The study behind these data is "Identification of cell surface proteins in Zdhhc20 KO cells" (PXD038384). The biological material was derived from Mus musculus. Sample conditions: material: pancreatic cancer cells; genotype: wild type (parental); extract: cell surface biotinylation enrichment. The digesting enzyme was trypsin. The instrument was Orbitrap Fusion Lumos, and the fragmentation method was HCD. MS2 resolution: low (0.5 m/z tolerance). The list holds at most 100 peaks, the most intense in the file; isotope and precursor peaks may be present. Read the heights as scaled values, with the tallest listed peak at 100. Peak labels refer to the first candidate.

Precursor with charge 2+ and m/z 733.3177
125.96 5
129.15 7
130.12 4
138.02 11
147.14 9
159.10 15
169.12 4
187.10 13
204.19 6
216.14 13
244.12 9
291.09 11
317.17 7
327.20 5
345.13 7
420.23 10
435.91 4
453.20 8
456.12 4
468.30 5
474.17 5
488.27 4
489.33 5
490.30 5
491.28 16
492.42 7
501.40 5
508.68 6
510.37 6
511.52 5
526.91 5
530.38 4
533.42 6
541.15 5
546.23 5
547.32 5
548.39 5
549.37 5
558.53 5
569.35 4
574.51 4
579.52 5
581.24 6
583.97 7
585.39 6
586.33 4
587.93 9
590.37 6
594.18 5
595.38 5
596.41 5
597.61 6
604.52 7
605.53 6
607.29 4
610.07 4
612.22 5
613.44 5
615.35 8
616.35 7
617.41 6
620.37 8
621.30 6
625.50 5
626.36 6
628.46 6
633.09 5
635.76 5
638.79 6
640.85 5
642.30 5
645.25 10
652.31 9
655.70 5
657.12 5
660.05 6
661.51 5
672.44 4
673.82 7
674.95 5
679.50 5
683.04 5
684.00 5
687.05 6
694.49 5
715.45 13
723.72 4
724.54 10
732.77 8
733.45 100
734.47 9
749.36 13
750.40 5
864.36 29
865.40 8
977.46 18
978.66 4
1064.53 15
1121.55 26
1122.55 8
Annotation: 129.15 y1-H2O+ | 147.14 y1+ | 159.10 b2+ | 216.14 b3+ | 291.09 y3+ | 317.17 a4+ | 327.20 b4-H2O+ | 345.13 b4+ | 420.23 y4+ | 491.28 y5+ | 492.42 y5+ isotope | 620.37 y6+ | 683.04 y14++ | 724.54 precursor-H2O++ | 749.36 y7+ | 750.40 y7+ isotope | 864.36 y8+ | 865.40 y8+ isotope | 977.46 y9+ | 978.66 y9+ isotope | 1064.53 y10+ | 1121.55 y11+ | 1122.55 y11+ isotope
Proposed sequence: TGGEGSLDEEAEGSK
Certainty: 99%
Not ruled out: none found
Chemical formula: C57H92N16O29 | Calculated monoisotopic mass: 1464.6216 Da | Mass error: -0.5 ppm | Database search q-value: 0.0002 | Species: Mus musculus | Precursor neutral mass: 1464.621 Da | Residues whose order the peaks leave open: G13-S14